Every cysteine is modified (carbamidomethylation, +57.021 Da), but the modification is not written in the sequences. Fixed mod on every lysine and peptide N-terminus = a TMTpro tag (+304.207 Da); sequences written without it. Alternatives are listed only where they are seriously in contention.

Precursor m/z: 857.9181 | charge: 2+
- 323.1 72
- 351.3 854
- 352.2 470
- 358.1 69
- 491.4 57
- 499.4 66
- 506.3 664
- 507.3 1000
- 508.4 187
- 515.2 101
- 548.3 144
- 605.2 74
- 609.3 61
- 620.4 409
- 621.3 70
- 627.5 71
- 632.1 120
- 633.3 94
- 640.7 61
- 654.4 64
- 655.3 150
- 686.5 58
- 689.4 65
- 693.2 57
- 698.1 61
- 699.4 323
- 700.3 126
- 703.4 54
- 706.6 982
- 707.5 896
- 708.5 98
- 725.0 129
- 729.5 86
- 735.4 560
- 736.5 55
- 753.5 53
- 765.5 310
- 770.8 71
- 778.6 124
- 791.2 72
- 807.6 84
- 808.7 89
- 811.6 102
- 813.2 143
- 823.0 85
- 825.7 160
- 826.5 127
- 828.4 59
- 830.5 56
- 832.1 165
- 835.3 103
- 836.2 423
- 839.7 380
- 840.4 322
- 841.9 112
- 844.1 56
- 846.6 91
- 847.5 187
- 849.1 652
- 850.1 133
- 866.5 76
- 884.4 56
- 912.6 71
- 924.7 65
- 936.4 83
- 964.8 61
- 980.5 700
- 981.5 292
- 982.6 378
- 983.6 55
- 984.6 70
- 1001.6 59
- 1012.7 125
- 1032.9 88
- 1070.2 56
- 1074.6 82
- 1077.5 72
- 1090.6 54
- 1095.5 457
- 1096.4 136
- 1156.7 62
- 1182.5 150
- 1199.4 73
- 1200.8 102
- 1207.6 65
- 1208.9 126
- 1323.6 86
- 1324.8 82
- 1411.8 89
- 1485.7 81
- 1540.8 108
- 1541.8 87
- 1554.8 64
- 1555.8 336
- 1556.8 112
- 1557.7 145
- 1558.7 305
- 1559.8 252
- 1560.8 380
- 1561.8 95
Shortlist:
1. SLDN[Deamidated]NYSTPNER - fairly confident
Mods: deamidation on N4
Formula: C65[13C]7H112N18[15N]2O28
Intensity explained: 24%
Protein: Catenin delta-1 (CTNND1, O60716)
Protein positions: 899-910
Fragment assignments: 515.2: y4 | 548.3: y9^2 | 620.4: b3 | 621.3: b3 M+1 | 703.4: y6 | 735.4: b4 | 736.5: b4 M+1 | 849.1: prec-H2O^2 | 866.5: y7 | 980.5: y8 | 981.5: y8 M+1 | 984.6: a6 | 1077.5: y9-H2O | 1095.5: y9 | 1096.4: y9 M+1 | 1182.5: b8-H2O | 1323.6: y11 | 1411.8: b10 | 1540.8: b11 | 1541.8: b11 M+1

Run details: The analysed material came from Homo sapiens. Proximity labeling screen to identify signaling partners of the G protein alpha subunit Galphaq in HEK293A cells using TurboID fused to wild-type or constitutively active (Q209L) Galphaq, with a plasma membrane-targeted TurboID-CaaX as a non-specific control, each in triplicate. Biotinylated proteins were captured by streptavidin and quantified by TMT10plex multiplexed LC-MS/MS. Sample conditions: strain: HEK293A; material: cells; extract: streptavidin pulldown of biotinylated proteins; multiplexed conditions: Galphaq(Q209L)-TurboID, Galphaq(wild type)-TurboID, TurboID-CaaX control. Proteins were subjected to digestion with trypsin. The fragmentation method was CID, and the measurements were made on Orbitrap Fusion. Fragment tolerance: 0.5 m/z.